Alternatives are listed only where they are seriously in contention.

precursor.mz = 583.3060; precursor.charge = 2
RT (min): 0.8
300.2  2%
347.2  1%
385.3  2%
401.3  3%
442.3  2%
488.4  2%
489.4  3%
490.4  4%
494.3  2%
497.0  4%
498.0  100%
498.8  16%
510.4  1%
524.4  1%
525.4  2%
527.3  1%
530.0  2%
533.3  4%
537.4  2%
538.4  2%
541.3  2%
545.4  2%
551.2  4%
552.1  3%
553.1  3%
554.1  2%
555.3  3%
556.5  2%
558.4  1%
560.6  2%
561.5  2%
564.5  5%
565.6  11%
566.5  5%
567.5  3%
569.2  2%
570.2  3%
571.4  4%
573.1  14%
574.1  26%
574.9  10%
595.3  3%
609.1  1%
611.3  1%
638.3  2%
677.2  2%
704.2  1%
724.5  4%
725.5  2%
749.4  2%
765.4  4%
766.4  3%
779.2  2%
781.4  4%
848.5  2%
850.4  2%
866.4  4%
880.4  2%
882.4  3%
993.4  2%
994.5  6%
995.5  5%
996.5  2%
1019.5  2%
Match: VAPMQSFSLGK isolated at M+1 (80%); else LTWPGIGM(ox)FK (15%)
Matched peaks (best match): 551.2 -> y5, 638.3 -> y6, 994.5 -> y9, 498.0 -> y9 2+, 880.4 -> y8-NH3, 574.1 -> precursor-H2O 2+

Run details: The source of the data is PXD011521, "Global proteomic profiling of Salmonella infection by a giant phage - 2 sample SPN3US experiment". The enzyme used for digestion was trypsin. The peptides were measured on LTQ Orbitrap Velos. Expect fragment mass errors of up to 0.5 m/z.